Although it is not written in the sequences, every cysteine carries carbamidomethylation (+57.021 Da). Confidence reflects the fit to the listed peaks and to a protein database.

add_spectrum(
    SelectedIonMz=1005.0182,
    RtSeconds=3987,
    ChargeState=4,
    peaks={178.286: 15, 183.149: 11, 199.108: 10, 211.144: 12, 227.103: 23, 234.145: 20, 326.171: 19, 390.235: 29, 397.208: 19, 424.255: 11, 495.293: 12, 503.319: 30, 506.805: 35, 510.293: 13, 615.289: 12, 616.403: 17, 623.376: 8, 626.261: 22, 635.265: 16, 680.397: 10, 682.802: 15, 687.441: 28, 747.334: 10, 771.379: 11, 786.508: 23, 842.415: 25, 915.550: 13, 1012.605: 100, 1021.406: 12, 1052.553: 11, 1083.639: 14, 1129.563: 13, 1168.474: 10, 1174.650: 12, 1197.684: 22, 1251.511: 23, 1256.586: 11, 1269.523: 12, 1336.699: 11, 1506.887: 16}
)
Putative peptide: LTAGEM(ox)QGGCFTISSIGGLGTTHFAPIVNAPEVAILGVSK [probable]
Modifications: oxidation on M6; Chemical formula: C177H286N46O56S2; Theoretical neutral mass: 4016.0387 Da; Error: +1.2 ppm; Share of listed intensity explained: 77%; Cleavages seen: 16 of 39; Organism: Escherichia coli; Stretches of unproven order: L1-Q7, G8-C10, I13-I16, G17-A25, P26-V28, G37-V38, S39-K40
Peaks accounted for: 1012.61 y10+ | 506.81 y10++ | 503.32 y5+ | 390.24 y4+ | 687.44 y7+ | 1251.51 b12-H2O+ | 786.51 y8+ | 227.10 int(PE) | 1197.68 y12+ | 234.15 y2+ | 326.17 int(PEV) | 397.21 int(APEV) | 616.40 y6+ | 1506.89 y15+ | 1083.64 y11+ | 510.29 int(PEVAI) | 915.55 y9+ | 1174.65 y24++ | 1021.41 b10+ | 1269.52 b12+ | 495.29 int(PIVNA) | 211.14 int(PI) | 183.15 int(PI-CO) | 424.26 int(PIVN) | 747.33 b7+ | 1168.47 b11+ | 199.11 int(PE-CO) | 623.38 int(PEVAIL)

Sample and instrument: Sampled organism(s): Escherichia coli. Protease for the digest: trypsin. Source instrument: Orbitrap Fusion Lumos.